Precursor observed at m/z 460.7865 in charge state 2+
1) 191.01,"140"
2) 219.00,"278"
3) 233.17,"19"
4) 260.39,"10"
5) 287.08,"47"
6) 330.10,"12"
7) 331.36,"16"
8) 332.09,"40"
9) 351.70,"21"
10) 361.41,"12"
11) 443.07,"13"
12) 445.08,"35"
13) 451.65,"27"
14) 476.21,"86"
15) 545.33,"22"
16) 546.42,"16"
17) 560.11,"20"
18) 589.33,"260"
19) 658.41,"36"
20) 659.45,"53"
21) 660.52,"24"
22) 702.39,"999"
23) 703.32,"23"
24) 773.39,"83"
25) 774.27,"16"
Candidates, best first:
1. FALLDTIK - near certain
Modified residues: none
Formula: C44H73N9O12
Calculated monoisotopic mass: 919.5379 Da
Bond coverage: 4 of 7
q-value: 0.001
Observed mass: 919.558 Da
Residues whose order the peaks leave open: D5-K8
Fragment annotation: 191.01: a2 | 219.00: b2 | 332.09: b3 | 351.70: y6^2 | 445.08: b4 | 451.65: parent-H2O^2 | 476.21: y4 | 589.33: y5 | 702.39: y6 | 703.32: y6 13C | 773.39: y7

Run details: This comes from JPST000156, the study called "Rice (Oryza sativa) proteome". Sample species: Oryza sativa. Recorded for this sample: material: undifferentiated cultured cells; extract: tryptic digest; fraction: SCX fraction 5. For digestion, trypsin was used. Measurements were performed with LTQ Orbitrap as the instrument. Fragments were measured at unit resolution, so match them within 0.5 m/z.